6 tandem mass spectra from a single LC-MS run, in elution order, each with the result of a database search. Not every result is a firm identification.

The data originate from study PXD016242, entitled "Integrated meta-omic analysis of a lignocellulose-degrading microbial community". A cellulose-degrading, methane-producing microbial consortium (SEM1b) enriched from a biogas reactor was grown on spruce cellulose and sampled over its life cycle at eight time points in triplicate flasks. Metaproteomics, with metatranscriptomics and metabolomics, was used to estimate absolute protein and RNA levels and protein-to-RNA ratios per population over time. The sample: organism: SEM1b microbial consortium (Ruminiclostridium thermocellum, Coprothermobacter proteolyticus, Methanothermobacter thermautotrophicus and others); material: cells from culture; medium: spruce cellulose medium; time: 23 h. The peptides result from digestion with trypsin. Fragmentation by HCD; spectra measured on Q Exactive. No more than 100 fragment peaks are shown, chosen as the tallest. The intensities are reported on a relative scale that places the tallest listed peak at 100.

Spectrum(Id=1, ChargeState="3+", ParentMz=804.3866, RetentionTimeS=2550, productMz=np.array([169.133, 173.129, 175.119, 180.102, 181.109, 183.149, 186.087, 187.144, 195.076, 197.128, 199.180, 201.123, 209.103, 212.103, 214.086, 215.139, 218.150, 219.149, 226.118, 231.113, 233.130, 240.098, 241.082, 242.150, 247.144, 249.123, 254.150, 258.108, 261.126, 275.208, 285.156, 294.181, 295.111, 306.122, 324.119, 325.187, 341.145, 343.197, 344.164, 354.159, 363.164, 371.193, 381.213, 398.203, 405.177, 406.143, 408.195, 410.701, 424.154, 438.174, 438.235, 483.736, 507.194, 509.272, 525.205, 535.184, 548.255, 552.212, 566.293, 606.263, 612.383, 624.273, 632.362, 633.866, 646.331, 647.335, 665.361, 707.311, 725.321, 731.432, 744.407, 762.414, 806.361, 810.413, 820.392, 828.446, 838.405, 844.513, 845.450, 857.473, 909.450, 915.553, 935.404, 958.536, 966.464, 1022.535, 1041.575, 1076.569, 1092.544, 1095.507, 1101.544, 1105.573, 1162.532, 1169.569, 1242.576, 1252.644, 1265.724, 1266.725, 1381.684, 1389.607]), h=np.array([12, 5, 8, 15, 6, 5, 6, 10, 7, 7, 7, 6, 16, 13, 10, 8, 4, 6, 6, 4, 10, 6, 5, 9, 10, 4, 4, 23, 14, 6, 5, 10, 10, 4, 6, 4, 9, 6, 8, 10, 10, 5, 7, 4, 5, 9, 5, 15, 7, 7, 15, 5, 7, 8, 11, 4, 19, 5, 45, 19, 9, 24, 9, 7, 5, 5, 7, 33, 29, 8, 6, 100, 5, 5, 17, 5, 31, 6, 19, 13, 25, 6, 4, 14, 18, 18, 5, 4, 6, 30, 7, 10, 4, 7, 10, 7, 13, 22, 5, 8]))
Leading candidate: HADNSVTIQEFMIMPVGASSFK at M+2
Probability correct: 90%
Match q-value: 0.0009
Species: Thermoclostridium stercorarium
Order taken from the database: H1-A2, D3-N4, M12-S19, F21-K22
Fragment ions:
* 707.311 = b7-H2O
* 838.405 = b8
* 1095.507 = b10
* 725.321 = b7
* 624.273 = b6
* 548.255 = b10++
* 606.263 = b6-H2O
* 966.464 = b9
* 820.392 = b8-H2O
* 209.103 = b2
* 410.701 = b8-H2O++
* 525.205 = b5
* 363.164 = b7++
* 354.159 = b7-H2O++
* 294.181 = y2
* 1242.576 = b11
* 507.194 = b5-H2O
* 438.174 = b4
* 381.213 = y3
* 181.109 = a2
* 343.197 = internal TIQ
* 483.736 = b9++
* 405.177 = internal QEF
* 810.413 = a8
* 371.193 = internal IQE
* 306.122 = b3-H2O
* 254.150 = internal PVG
* 325.187 = internal PVGA

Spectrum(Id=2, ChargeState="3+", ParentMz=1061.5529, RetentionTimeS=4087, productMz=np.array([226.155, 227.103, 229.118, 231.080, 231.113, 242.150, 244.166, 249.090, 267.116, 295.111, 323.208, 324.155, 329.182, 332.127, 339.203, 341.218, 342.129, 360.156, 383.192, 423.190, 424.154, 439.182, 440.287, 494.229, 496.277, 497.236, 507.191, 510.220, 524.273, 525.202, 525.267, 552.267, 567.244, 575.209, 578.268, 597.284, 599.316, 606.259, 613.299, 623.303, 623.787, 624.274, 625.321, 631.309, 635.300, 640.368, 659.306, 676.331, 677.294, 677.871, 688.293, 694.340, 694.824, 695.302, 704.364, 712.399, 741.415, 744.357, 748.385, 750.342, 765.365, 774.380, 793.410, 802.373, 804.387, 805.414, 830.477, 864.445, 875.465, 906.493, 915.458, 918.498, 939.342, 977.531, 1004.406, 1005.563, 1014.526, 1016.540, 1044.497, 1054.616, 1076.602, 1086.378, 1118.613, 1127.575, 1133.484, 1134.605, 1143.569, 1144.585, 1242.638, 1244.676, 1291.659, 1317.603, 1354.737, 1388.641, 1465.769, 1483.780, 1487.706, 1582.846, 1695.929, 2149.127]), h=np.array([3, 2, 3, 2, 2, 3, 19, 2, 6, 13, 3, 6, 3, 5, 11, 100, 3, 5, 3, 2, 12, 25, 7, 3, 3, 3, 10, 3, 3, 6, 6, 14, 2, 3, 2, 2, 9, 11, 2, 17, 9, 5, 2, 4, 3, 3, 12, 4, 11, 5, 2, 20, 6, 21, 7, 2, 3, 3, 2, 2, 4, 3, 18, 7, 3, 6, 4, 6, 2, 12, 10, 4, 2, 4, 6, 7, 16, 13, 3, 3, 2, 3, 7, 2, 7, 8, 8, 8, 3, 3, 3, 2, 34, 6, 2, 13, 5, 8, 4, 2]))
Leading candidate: M[Oxidation]FETVAPPED[Methyl]VAAVLVEPIQGEGGYIVPPK
Probability correct: 30%
Competing matches: M[Oxidation]FETVAPPE[Methyl]DVAAVLVEPIQGEGGYIVPPK 15%
Positional isomers that this scan does not fully resolve.
Fragment ions, assuming the first:
* 341.218 = y3
* 1354.737 = y13
* 695.302 = b6
* 244.166 = y2
* 623.303 = internal PPED[Methyl]VA
* 552.267 = internal PPED[Methyl]V
* 1016.540 = y10
* 295.111 = b2
* 1483.780 = y14
* 424.154 = b3
* 677.294 = b6-H2O
* 606.259 = b5-H2O
* 339.203 = internal PIQ
* 507.191 = b4-H2O
* 1582.846 = y15
* 440.287 = y4
* 525.202 = b4
* 267.116 = a2
* 525.267 = internal PIQGE
* 1388.641 = b13
* 324.155 = internal PPE
* 624.274 = b5
* 677.871 = y13++
* 1487.706 = b14
* 360.156 = b3-CH4SO
* 830.477 = y8
* 1695.929 = y16
* 631.309 = b6-CH4SO
* 323.208 = y3-H2O
* 226.155 = y2-H2O
* 1244.676 = y24++
* 242.150 = internal IQ
* 229.118 = internal D[Methyl]V
* 1127.575 = y11-NH3
* 1465.769 = y14-H2O
* 231.113 = b2-CH4SO
* 597.284 = internal PED[Methyl]VAA
* 227.103 = internal PE
* 1317.603 = b12

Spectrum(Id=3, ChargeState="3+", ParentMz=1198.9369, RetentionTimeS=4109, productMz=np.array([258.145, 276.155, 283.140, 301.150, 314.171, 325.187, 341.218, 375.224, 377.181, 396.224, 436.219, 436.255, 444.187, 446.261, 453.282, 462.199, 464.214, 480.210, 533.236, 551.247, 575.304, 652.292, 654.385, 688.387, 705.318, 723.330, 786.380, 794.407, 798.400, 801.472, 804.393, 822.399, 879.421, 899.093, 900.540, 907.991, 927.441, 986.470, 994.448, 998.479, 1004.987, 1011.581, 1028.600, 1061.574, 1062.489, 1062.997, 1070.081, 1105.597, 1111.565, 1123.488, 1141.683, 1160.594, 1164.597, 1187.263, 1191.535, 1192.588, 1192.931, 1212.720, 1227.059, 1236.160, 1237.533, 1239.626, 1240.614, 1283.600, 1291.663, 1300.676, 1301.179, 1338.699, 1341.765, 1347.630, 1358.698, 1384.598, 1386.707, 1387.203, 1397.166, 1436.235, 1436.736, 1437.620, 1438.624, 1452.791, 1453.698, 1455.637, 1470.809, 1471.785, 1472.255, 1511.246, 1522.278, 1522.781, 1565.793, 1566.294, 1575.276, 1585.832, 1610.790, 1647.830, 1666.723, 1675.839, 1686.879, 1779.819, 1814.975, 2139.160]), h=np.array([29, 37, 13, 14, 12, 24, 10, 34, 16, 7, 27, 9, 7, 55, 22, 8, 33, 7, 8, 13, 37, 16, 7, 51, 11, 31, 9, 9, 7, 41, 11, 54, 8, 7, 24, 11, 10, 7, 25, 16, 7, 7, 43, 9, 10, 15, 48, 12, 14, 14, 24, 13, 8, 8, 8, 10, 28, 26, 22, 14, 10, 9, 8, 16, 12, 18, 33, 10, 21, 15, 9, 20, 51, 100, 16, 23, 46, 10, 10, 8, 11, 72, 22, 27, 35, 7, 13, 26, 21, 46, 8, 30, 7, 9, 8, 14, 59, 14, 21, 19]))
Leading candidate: DKGYSTAVGDEGGFAPNLKTDEEAIQVILEAVEK at M+1
Probability correct: 99%
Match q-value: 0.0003
Species: Acetivibrio thermocellus
Order taken from the database: D1-K2, P16-N17, E33-K34
Fragment ions:
* 1387.203 = y26++ iso1
* 1455.637 = b15
* 1686.879 = y15
* 446.261 = y4
* 822.399 = b8
* 688.387 = y6
* 1386.707 = y26++
* 1070.081 = y19++
* 1566.294 = y30++ iso1
* 1436.736 = y27++ iso1
* 1028.600 = y9
* 801.472 = y7
* 276.155 = y2
* 575.304 = y5
* 375.224 = y3
* 1301.179 = y24++ iso1
* 464.214 = b4
* 723.330 = b7
* 1585.832 = y14
* 258.145 = y2-H2O
* 1192.931 = p-NH3+++
* 436.219 = a4
* 1522.781 = y29++ iso1
* 1212.720 = y11
* 994.448 = b10
* 900.540 = y8
* 1141.683 = y10
* 325.187 = internal PNL
* 1436.235 = y27++
* 1470.809 = y13
* 1227.059 = b24++
* 453.282 = internal PNLK
* 1341.765 = y12
* 1565.793 = y30++
* 1814.975 = y16
* 1384.598 = b14
* 2139.160 = y19
* 1300.676 = y24++
* 1283.600 = b25++
* 1397.166 = b27++
* 652.292 = b6
* 1062.997 = b21++ iso1
* 1347.630 = b26++
* 1779.819 = b18
* 1236.160 = y23++
* 301.150 = b3
* 1675.839 = y32++
* 1123.488 = b11
* 283.140 = b3-H2O
* 551.247 = b5
* 1522.278 = y29++
* 1291.663 = y24-H2O++
* 314.171 = internal EAI
* 1105.597 = y20++
* 804.393 = b8-H2O
* 1453.698 = b28++
* 705.318 = b7-H2O
* 907.991 = y16++
* 341.218 = internal IQV
* 1438.624 = b15-NH3
* 1192.588 = p-H2O+++
* 1237.533 = b13
* 1437.620 = b15-H2O
* 1062.489 = b21++
* 794.407 = a8
* 1061.574 = y19-NH3++
* 533.236 = b5-H2O
* 1452.791 = y13-H2O
* 1666.723 = b17
* 1191.535 = b23++
* 879.421 = b9
* 1011.581 = y9-NH3
* 1004.987 = b20++
* 396.224 = internal APNL

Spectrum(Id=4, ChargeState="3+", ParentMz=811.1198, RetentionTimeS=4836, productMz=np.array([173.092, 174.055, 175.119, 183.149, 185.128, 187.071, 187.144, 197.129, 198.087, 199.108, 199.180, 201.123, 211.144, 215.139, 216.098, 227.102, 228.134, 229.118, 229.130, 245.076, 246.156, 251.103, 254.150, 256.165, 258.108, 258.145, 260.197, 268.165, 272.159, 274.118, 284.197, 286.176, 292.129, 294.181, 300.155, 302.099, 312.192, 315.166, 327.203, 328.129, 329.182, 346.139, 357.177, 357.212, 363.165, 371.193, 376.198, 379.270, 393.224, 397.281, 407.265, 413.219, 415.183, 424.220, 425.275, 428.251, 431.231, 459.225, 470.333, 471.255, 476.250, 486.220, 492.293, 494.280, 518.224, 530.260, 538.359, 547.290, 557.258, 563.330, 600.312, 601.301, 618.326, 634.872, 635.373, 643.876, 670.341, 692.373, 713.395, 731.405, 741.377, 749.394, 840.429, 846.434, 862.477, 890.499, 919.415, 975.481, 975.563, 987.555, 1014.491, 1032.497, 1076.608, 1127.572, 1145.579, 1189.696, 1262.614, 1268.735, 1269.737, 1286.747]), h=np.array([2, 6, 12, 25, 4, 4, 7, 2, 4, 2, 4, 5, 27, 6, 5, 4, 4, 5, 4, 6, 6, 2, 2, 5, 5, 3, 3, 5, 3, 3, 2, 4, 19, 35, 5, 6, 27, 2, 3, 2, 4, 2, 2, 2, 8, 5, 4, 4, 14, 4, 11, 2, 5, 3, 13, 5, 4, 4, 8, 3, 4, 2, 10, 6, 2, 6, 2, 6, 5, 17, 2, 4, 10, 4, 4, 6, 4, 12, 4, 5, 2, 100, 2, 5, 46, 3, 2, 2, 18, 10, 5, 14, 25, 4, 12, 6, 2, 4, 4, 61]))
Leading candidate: W[Trp->Kynurenin]TAIAALDEGIPLTLIGEAVFAR
Probability correct: 90%
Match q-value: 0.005
Species: Thermoclostridium stercorarium
Order taken from the database: W1-T2
Fragment ions:
* 749.394 = y7
* 1286.747 = y12
* 862.477 = y8
* 294.181 = internal PLT-H2O
* 312.192 = internal PLT
* 211.144 = internal IP
* 1076.608 = y10
* 183.149 = internal IP-CO
* 292.129 = b2
* 975.563 = y9
* 563.330 = y5
* 393.224 = y3
* 1032.497 = b10
* 425.275 = internal IPLT
* 692.373 = y6
* 1145.579 = b11
* 175.119 = y1
* 618.326 = b6
* 492.293 = y4
* 363.165 = b3
* 187.144 = internal LT-CO
* 643.876 = y12++
* 302.099 = internal DEG
* 245.076 = internal DE
* 246.156 = y2
* 547.290 = b5
* 1189.696 = y11
* 215.139 = internal LT
* 229.118 = internal LD
* 731.405 = b7
* 201.123 = internal LD-CO
* 268.165 = internal GIP
* 371.193 = internal AALD
* 256.165 = internal AIA
* 300.155 = internal ALD
* 1014.491 = b10-H2O
* 258.108 = internal GEA
* 846.434 = b8
* 415.183 = internal LDEG
* 376.198 = y3-NH3
* 635.373 = y12-H2O++ iso1
* 1127.572 = b11-H2O
* 713.395 = b7-H2O
* 229.130 = y2-NH3
* 476.250 = b4
* 286.176 = internal TAI
* 634.872 = y12-H2O++
* 1269.737 = y12-H2O iso1
* 185.128 = internal AI
* 187.071 = internal EG
* 1268.735 = y12-H2O
* 327.203 = internal AIAA
* 274.118 = b2-H2O
* 197.129 = internal LT-H2O
* 284.197 = internal LIG
* 173.092 = internal TA
* 600.312 = b6-H2O
* 357.212 = internal TAIA
* 538.359 = internal PLTLI
* 357.177 = internal GEAV
* 975.481 = b9

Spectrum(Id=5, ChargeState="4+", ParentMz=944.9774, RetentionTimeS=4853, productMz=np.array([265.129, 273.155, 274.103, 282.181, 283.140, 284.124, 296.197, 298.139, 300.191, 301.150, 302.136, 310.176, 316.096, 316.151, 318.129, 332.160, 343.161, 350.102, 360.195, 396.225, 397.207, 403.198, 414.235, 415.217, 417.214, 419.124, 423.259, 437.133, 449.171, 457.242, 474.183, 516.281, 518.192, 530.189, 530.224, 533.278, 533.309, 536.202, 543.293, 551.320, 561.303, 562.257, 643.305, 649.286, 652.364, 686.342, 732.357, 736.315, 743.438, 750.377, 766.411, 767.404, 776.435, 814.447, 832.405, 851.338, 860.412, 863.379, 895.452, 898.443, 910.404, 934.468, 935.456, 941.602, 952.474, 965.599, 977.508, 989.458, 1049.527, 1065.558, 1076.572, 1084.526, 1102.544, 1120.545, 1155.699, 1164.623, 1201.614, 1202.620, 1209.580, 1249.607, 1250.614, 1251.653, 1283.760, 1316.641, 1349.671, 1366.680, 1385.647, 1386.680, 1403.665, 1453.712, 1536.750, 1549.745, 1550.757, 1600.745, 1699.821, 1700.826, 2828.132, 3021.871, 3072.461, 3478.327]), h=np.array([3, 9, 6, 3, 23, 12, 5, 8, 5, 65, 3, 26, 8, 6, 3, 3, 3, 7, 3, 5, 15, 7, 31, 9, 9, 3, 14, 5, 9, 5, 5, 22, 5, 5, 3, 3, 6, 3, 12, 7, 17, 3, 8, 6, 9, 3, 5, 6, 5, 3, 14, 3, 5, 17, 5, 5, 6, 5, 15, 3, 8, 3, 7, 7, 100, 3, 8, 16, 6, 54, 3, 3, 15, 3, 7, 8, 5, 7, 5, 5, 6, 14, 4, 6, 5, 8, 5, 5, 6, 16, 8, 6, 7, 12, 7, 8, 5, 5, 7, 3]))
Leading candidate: NSVLFPGVYVSEGAEIVDSIVM[Oxidation]SDSVIGENTQIYK at M+1
Probability correct: 99%
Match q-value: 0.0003
Species: Acetivibrio thermocellus
Order taken from the database: N1-V3, P6-V8, S11-G13, A14-E15, I16-I20, Y34-K35
Fragment ions:
* 952.474 = y8
* 301.150 = b3
* 1065.558 = y9
* 414.235 = b4
* 310.176 = y2
* 283.140 = b3-H2O
* 516.281 = internal PGVYV
* 814.447 = b8
* 561.303 = b5
* 1453.712 = y13
* 397.207 = b4-NH3
* 895.452 = y7
* 423.259 = y3
* 1251.653 = y11
* 766.411 = y6
* 543.293 = b5-H2O
* 1600.745 = y14
* 284.124 = b3-NH3
* 417.214 = internal PGVY
* 449.171 = internal VM[Oxidation]SD
* 273.155 = a3
* 652.364 = y5
* 415.217 = internal IVDS
* 1536.750 = y14-CH4SO
* 1700.826 = y15 iso1
* 298.139 = internal VSE-H2O
* 1366.680 = y12
* 1164.623 = y10
* 977.508 = b9
* 350.102 = internal M[Oxidation]SD
* 551.320 = y4
* 935.456 = y8-NH3
* 1699.821 = y15
* 1550.757 = y29-H2O++
* 274.103 = internal SEG
* 533.309 = y4-H2O
* 316.151 = internal VSE
* 1549.745 = b15
* 300.191 = internal SVL
* 1349.671 = b13
* 437.133 = internal M[Oxidation]SDS
* 457.242 = internal NTQI
* 396.225 = b4-H2O
* 302.136 = internal VDS
* 934.468 = y8-H2O
* 533.278 = y9++
* 1076.572 = b10
* 360.195 = internal IVM[Oxidation]
* 282.181 = internal SVL-H2O
* 898.443 = y16-NH3++

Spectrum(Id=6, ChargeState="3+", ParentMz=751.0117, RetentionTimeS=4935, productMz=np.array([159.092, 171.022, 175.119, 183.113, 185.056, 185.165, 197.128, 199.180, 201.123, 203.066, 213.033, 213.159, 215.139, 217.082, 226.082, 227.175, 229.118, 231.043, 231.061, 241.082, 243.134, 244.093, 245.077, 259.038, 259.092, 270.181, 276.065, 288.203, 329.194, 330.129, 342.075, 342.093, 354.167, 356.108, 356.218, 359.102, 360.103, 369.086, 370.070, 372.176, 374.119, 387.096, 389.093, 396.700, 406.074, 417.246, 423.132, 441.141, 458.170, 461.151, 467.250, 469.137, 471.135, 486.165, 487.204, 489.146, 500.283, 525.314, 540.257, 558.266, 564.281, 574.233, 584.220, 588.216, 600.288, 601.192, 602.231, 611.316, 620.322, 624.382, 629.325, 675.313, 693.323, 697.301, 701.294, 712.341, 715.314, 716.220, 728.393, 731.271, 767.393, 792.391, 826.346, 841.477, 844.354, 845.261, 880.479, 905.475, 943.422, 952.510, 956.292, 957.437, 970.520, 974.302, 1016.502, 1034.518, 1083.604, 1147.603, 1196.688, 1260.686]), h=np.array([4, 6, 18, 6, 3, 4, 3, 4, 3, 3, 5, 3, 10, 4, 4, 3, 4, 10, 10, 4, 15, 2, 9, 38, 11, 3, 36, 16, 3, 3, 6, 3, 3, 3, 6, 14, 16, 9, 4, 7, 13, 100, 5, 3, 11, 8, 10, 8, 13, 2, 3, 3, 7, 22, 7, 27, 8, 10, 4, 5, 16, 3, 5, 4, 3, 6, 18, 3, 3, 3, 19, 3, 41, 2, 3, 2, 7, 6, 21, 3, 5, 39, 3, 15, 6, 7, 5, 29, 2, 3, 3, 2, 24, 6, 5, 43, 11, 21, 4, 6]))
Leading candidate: C[Carbamidomethyl]DQVDDEELIELVEM[Oxidation]E[Methyl]VR
Probability correct: 60%
Fragment ions:
* 387.096 = b3-NH3
* 1034.518 = y8
* 693.323 = y5
* 792.391 = y6
* 276.065 = b2
* 905.475 = y7
* 489.146 = internal DDEE
* 970.520 = y8-CH4SO
* 486.165 = b4-NH3
* 1147.603 = y9
* 728.393 = y6-CH4SO
* 629.325 = y5-CH4SO
* 175.119 = y1
* 360.103 = internal DDE
* 564.281 = y4
* 841.477 = y7-CH4SO
* 243.134 = internal EL
* 374.119 = internal DEE
* 1083.604 = y9-CH4SO
* 259.092 = internal EE
* 215.139 = internal EL-CO
* 231.061 = internal DD
* 245.077 = internal DE
* 417.246 = y3
* 500.283 = y4-CH4SO
* 372.176 = internal EEL
* 845.261 = b7-NH3
* 487.204 = internal DEEL
* 974.302 = b8-NH3
* 601.192 = b5-NH3
* 716.220 = b6-NH3
* 1260.686 = y10
* 356.218 = internal ELI
* 1016.502 = y8-H2O
* 185.165 = internal LV-CO
* 229.118 = internal VE
* 1196.688 = y10-CH4SO
* 241.082 = internal EE-H2O
* 199.180 = internal LI-CO
* 217.082 = internal DE-CO
* 396.700 = y6++
* 354.167 = internal EEL-H2O
* 227.175 = internal LI
* 675.313 = y5-H2O
* 330.129 = internal VDD
* 356.108 = internal DEE-H2O
* 213.159 = internal LV
* 342.093 = internal DDE-H2O
* 201.123 = internal VE-CO
* 203.066 = internal DD-CO
* 244.093 = internal DQ